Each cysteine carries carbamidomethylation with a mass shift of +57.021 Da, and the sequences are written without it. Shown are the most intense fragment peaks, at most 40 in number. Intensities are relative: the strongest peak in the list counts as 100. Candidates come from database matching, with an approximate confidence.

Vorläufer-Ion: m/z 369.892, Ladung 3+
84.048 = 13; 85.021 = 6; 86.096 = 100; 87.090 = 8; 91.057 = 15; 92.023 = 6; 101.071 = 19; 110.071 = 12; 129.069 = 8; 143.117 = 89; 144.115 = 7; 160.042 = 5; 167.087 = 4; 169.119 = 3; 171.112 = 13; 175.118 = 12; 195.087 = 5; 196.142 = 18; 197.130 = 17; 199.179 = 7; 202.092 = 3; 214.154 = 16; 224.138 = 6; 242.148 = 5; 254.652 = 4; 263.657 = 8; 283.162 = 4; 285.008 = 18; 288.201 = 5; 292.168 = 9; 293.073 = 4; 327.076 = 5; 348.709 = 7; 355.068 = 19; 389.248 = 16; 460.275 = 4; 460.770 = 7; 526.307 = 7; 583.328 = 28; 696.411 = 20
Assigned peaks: L/I immonium at 86.096, a2+ at 143.117, y5+ at 583.328, y6+ at 696.411, Q immonium at 101.071, internal-LQ-CO at 214.154, y3+ at 389.248, b2+ at 171.112, y1+ at 175.118, H immonium at 110.071, y5++ at 292.168, y4++ at 263.657, y8-NH3++ at 460.770, y6++ at 348.709, y4+ at 526.307, internal-GH at 195.087, y2+ at 288.201, internal-LQ at 242.148, y8-H2O++ at 460.275, y4-H2O++ at 254.652, y5-H2O++ at 283.162
Leading candidate: GLQILGHTLR
Match probability: 99%
Calculated monoisotopic mass: 1106.6560 Da
Explained intensity: 69%
Bond coverage: 7 of 9
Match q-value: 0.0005
Species: Mus musculus
Precursor neutral mass: 1106.654 Da
Residues whose order the peaks leave open: G1-L2, Q3-I4

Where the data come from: The sample analysed here came from Mus musculus. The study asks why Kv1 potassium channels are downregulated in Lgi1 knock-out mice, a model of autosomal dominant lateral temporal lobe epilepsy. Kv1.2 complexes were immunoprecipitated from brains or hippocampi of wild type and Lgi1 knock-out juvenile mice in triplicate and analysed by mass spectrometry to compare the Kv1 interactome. Conditions of this sample: extract: anti-Kv1.2 immunoprecipitate (CHAPS-solubilised). The protein sample was treated with trypsin for digestion. The mass spectrometer was Q Exactive.